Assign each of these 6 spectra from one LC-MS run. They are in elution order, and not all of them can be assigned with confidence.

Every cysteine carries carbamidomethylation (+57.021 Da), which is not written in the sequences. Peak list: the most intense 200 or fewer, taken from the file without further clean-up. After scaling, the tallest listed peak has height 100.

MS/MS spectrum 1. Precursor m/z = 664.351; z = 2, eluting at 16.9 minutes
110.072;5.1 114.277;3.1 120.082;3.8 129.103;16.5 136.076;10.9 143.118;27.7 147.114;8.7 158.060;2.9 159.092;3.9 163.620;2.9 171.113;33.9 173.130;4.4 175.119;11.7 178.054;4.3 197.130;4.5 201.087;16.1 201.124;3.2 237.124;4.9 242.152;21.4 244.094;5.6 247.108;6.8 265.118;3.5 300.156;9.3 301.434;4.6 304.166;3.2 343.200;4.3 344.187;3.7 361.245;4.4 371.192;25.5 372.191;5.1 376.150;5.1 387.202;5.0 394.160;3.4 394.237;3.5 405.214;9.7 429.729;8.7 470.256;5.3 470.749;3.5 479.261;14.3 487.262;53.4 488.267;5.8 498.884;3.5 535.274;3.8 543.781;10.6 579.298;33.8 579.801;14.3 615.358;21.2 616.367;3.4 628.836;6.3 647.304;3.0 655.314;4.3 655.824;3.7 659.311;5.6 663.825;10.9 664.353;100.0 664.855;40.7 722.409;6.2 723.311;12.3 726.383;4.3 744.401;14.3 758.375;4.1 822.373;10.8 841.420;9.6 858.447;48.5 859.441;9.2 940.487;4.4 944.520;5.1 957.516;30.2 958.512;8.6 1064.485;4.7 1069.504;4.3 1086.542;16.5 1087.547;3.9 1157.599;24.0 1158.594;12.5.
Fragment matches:
175.119 y1
487.262 y4
615.358 y5
744.401 y6
858.447 y7
429.729 y7++
957.516 y8
479.261 y8++
1086.542 y9
543.781 y9++
1157.599 y10
579.298 y10++
628.836 y11++
171.113 b2
242.152 b3
371.192 b4
470.256 b5
726.383 y6-H2O
841.420 y7-NH3
940.487 y8-NH3
470.749 y8-NH3++
535.274 y9-NH3++
143.118 a2
343.200 a4
664.353 prec++
201.087 AE internal
244.094 NE internal
300.156 VAE internal
372.191 NEK internal
488.267 y4 M+1
579.801 y10++ M+1
616.367 y5 M+1
664.855 prec++ M+1
958.512 y8 M+1
1087.547 y9 M+1
1158.594 y10 M+1
Best match: AVAEVNEKPNTR
Estimated probability: 99%
From protein: Regucalcin (rgn, Q6TLF6)

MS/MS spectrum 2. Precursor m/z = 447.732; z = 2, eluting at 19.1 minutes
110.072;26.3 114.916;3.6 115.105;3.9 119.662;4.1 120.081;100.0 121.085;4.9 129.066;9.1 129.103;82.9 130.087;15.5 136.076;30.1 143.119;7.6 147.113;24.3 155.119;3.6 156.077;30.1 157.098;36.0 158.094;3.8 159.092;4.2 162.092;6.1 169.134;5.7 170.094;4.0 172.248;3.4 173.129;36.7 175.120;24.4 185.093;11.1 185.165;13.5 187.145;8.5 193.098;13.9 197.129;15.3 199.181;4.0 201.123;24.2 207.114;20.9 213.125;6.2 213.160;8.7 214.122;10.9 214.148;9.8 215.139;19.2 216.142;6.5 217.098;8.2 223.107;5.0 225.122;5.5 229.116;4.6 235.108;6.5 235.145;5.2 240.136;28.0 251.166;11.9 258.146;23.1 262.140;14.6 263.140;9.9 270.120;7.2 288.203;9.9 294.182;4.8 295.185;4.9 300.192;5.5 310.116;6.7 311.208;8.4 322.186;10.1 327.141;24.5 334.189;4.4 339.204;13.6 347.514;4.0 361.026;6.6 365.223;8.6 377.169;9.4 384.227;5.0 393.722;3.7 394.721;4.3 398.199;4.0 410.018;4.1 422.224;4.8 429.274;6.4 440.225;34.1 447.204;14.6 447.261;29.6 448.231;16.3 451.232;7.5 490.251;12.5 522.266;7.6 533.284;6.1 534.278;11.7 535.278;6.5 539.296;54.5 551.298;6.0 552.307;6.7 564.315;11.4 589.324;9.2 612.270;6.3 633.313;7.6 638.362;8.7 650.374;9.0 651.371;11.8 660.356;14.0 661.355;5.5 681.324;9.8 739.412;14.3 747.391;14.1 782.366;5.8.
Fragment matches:
147.113 y1
262.140 y2
377.169 y3
490.251 y4
589.324 y5
660.356 y6
747.391 y7
235.108 b2
129.103 y1-H2O
130.087 y1-NH3
217.098 b2-H2O
207.114 a2
240.136 SAV-H2O internal
258.146 SAV internal
120.081 imm F
121.085 imm F M+1
661.355 y6 M+1
Best match: FSAVIDDK
Estimated probability: 98%
From protein: Delta-1-pyrroline-5-carboxylate dehydrogenase, mitochondrial (aldh4a1, Q7SY23)

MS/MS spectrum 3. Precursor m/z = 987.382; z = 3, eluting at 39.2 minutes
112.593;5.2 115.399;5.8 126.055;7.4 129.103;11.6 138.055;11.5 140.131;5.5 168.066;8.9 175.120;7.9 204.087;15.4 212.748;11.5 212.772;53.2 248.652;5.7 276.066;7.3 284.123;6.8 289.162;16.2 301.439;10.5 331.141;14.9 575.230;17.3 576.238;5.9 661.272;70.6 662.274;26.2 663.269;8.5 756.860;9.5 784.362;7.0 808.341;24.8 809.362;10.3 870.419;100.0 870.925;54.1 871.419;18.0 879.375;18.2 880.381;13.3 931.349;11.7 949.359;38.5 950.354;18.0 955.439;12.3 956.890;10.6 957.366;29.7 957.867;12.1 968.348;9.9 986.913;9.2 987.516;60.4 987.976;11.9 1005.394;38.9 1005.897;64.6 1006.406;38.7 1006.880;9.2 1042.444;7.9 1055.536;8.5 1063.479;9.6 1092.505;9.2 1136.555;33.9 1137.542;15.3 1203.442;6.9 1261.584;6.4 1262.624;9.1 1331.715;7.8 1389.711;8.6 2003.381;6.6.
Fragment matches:
175.120 y1
289.162 y3
661.272 y6
331.141 y6++
808.341 y7
879.375 y8
1042.444 y9
1005.394 y18++
276.066 b2
949.359 b8
931.349 b8-H2O
662.274 y6 M+1
880.381 y8 M+1
1005.897 y18++ M+1
1006.406 y18++ M+2
Best match: DCVKDDSEPPPDDNCGDYAFPCDGGR selected as M+2
Estimated probability: 85%
From protein: Low-density lipoprotein receptor-related protein 2 (lrp2b, A0A8M9Q8X3)

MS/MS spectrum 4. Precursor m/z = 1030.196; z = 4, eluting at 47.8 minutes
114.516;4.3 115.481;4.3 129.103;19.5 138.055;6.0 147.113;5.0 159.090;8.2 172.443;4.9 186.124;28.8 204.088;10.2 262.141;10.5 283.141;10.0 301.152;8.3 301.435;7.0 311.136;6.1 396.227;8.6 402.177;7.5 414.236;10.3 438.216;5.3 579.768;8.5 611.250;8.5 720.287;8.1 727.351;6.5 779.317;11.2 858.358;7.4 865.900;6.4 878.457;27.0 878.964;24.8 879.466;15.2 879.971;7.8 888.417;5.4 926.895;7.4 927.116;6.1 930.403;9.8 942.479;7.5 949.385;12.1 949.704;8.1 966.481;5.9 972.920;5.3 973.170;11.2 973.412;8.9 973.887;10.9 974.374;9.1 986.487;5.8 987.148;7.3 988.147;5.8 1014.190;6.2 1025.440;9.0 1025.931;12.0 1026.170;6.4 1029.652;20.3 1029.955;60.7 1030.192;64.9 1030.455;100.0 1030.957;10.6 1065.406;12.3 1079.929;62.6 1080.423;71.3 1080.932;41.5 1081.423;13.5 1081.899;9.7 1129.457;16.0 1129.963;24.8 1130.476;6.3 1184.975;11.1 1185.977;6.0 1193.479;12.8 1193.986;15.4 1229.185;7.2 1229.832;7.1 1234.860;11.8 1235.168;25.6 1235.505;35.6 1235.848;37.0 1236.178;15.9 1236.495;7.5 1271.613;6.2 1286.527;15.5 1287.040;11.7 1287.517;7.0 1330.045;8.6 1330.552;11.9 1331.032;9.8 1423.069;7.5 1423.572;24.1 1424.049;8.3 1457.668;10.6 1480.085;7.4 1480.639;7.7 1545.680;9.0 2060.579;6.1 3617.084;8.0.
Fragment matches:
147.113 y1
262.141 y2
779.317 y6
1065.406 y10
611.250 y16+++
973.887 y17++
1079.929 y19++
720.287 y19+++
1129.457 y20++
1193.479 y21++
1286.527 y22++
1330.045 y23++
1423.069 y25++
1234.860 y33+++
414.236 b4
579.768 b11++
1271.613 b12
1457.668 b14
865.900 b16++
129.103 y1-H2O
1184.975 y21-NH3++
396.227 b4-H2O
1545.680 b28-H2O++
1025.440 prec-NH3++++
186.124 GK internal
301.152 DGK internal
402.177 SWQ internal
159.090 imm W
1080.423 y19++ M+1
1080.932 y19++ M+2
1129.963 y20++ M+1
1193.986 y21++ M+1
1330.552 y23++ M+1
1423.572 y25++ M+1
Best match: LDGKPTDSTNELGESWQVPDDRPDCTHGGGDIECDDK selected as M+2
Estimated probability: 90%
From protein: Zonadhesin, like isoform X1 (zanl, A0AC58FX22)

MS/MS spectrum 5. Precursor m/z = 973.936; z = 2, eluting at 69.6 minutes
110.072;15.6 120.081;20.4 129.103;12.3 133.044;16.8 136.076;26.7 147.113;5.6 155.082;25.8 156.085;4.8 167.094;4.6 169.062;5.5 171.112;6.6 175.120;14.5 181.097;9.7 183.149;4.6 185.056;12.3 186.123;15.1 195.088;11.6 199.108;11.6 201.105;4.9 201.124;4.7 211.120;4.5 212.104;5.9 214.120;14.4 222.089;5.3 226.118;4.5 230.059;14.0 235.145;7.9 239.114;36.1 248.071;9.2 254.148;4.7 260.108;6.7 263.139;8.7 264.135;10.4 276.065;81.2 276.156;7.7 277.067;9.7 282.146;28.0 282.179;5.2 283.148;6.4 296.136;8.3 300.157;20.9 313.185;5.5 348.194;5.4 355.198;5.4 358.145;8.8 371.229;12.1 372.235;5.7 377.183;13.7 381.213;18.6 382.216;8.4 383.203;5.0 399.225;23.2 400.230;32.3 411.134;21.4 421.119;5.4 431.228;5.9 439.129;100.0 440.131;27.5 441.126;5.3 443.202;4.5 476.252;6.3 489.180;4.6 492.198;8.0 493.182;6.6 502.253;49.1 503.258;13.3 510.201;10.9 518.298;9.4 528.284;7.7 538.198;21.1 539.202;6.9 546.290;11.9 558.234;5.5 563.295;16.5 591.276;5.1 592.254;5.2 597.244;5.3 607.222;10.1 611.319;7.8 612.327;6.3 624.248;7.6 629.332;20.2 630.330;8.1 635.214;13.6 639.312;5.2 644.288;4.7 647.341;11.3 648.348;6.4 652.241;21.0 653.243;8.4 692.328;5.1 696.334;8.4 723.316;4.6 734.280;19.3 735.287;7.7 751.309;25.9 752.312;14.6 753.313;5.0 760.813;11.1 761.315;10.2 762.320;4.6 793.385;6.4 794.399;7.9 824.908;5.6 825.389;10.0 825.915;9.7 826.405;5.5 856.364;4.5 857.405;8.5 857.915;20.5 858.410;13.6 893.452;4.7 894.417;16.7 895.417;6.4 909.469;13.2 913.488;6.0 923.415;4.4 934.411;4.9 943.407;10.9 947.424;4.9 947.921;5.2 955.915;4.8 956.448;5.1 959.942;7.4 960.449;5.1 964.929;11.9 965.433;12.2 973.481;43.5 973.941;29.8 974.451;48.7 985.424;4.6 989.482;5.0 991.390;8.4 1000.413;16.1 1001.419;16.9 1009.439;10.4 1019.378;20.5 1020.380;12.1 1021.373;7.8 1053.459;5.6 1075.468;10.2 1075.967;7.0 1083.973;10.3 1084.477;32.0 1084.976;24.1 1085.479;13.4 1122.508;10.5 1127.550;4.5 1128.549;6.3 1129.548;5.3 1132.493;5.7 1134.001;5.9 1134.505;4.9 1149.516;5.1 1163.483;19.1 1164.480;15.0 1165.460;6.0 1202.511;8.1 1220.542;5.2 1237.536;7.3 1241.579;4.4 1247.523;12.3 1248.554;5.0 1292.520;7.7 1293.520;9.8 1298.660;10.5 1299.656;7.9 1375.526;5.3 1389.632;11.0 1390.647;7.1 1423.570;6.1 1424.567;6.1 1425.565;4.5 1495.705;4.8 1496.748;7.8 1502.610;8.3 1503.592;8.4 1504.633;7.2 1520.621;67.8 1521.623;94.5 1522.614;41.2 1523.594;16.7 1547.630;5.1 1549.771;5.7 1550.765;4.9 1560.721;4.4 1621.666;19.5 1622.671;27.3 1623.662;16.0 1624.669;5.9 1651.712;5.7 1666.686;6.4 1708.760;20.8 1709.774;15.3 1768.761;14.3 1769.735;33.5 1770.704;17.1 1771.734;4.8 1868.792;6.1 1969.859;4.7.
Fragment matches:
175.120 y1
894.417 y7
1009.439 y8
1122.508 y9
1389.632 y12
1708.760 y15
923.415 y16++
239.114 b2
296.136 b3
443.202 b4
558.234 b5
1053.459 b10
1202.511 y10-NH3
597.244 b6-H2O
211.120 a2
964.929 prec-H2O++
973.941 prec++
110.072 imm H
120.081 imm F
136.076 imm Y
895.417 y7 M+1
965.433 prec-H2O++ M+1
974.451 prec++ M+1
1709.774 y15 M+1
Best match: THGFDGLD[Dehydrated]LDWEYPGSR
Estimated probability: 30%
Other contenders: THGFD[Dehydrated]GLDLDWEYPGSR (confidence 10%)
Positional isomers that this scan does not fully resolve.

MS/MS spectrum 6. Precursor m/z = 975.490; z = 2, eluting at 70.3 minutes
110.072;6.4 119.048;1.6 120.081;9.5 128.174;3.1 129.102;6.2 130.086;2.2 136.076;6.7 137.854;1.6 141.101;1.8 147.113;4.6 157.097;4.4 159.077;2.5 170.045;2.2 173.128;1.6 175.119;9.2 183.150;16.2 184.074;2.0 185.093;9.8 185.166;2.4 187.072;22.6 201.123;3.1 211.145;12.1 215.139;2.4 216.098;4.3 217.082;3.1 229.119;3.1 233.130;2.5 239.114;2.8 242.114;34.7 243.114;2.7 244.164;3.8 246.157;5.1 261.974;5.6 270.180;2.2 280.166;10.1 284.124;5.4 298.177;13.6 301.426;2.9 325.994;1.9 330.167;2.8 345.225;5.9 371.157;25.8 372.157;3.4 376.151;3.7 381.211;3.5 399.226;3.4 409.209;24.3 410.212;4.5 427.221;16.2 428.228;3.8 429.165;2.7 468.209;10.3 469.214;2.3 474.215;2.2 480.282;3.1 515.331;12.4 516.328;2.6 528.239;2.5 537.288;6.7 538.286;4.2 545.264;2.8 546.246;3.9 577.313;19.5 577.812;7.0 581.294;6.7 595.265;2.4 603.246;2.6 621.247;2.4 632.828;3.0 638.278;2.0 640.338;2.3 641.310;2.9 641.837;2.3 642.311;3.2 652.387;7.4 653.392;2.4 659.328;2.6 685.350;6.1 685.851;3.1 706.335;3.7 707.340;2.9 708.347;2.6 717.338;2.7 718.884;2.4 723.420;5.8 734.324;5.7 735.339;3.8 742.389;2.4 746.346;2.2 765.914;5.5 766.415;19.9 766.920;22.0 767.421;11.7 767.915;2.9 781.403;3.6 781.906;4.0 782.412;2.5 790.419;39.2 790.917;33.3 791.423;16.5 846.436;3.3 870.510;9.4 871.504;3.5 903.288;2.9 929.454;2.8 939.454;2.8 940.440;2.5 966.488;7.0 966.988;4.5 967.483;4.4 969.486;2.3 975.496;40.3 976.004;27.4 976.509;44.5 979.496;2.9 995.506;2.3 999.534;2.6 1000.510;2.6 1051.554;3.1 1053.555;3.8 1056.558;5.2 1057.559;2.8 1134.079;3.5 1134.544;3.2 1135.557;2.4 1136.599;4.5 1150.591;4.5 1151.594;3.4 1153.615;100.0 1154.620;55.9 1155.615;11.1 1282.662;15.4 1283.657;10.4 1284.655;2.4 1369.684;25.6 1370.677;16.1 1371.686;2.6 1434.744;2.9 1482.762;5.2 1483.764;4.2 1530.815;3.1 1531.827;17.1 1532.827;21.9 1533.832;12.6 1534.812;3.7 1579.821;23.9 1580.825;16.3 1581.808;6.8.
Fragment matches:
175.119 y1
246.157 y2
345.225 y3
515.331 y5
652.387 y6
723.420 y7
870.510 y8
999.534 y9
1056.558 y10
1153.615 y11
577.313 y11++
1282.662 y12
641.837 y12++
1369.684 y13
685.350 y13++
1482.762 y14
1579.821 y15
790.419 y15++
185.093 b2
242.114 b3
371.157 b4
468.209 b5
581.294 b6
1136.599 y11-NH3
632.828 y12-H2O++
781.403 y15-H2O++
781.906 y15-NH3++
846.436 y16-NH3++
157.097 a2
966.488 prec-H2O++
975.496 prec++
159.077 GE-CO internal
173.128 LS-CO internal
183.150 PL-CO internal
187.072 GE internal
201.123 LS internal
211.145 PL internal
217.082 SE internal
270.180 GLV internal
280.166 PLS-H2O internal
284.124 GEP internal
298.177 PLS internal
330.167 LSE internal
427.221 EPLS internal
110.072 imm H
120.081 imm F
372.157 b4 M+1
428.228 EPLS internal M+1
469.214 b5 M+1
577.812 y11++ M+1
653.392 y6 M+1
685.851 y13++ M+1
782.412 y15-NH3++ M+1
790.917 y15++ M+1
791.423 y15++ M+2
966.988 prec-H2O++ M+1
967.483 prec-H2O++ M+2
976.004 prec++ M+1
976.509 prec++ M+2
1057.559 y10 M+1
1154.620 y11 M+1
1155.615 y11 M+2
1283.657 y12 M+1
1284.655 y12 M+2
1370.677 y13 M+1
1371.686 y13 M+2
1483.764 y14 M+1
1580.825 y15 M+1
Best match: [Formyl]-GVGEPLSEPGEFAHGLVAR
Estimated probability: 90%
From protein: Alpha-mannosidase (man2b1, A0A8M2BH83)

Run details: Origin (species): Danio rerio. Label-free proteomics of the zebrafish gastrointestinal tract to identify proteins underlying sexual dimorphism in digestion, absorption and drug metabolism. GI tract homogenized in 1% SDS with sonication; proteins run ~2 cm into 12% SDS-PAGE, in-gel reduction, alkylation and trypsin digestion; peptides extracted with formic acid/acetonitrile; label-free LC-MS/MS on Q Exactive HF. Sample conditions: material: gastrointestinal tract. Proteolysis: trypsin. Acquisition details: instrument Q Exactive HF, fragmentation HCD.